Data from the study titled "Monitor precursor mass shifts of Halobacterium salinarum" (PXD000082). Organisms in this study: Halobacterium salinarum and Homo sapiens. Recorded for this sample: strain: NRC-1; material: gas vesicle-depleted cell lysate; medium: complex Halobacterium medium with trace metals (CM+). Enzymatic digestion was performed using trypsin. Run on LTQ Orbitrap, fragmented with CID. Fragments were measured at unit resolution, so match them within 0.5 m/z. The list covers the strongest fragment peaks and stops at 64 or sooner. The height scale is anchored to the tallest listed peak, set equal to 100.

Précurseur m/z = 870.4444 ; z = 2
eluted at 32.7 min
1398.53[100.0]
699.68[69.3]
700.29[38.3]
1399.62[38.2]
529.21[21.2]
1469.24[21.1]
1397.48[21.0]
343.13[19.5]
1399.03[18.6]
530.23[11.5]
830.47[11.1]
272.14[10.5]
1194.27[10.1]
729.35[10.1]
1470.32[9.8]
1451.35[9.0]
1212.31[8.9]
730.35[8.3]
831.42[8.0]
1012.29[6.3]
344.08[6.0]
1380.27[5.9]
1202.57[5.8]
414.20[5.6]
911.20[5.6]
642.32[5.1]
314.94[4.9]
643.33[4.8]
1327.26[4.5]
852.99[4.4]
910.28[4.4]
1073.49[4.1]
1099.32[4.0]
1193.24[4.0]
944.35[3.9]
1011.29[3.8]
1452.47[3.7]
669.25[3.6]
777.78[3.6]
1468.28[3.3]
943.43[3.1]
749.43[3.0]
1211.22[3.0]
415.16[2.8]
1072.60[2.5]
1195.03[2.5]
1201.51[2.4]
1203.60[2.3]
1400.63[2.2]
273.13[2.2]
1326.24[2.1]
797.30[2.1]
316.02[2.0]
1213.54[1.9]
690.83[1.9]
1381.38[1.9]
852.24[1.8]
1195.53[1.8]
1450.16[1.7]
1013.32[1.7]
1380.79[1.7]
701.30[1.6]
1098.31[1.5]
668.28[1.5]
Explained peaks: y2 +PR = 272.14, y4 +AA = 414.20, y5 +D = 529.21, y6 +I = 642.32, y7 +S = 729.35, y8 +T = 830.47, y9 +I = 943.43, y10 +E = 1072.60, y11 +E = 1201.51, y13++ +PV = 699.68, b7 = 668.28, b8 +E = 797.30, b9 +I = 910.28, b4 or y3 = 343.13
Candidates, best first:
1. DAGVPVEEITSIDAAPR	99%
Modifications: none
Theoretical neutral mass: 1738.8737 Da
Error: +0.3 ppm
Explained intensity: 28%
Cleavages seen: 10 of 16
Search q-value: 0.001
Source protein: A-type ATP synthase subunit A (atpA, Q9HNE3)
Location: 538-554
Measured neutral mass: 1738.874 Da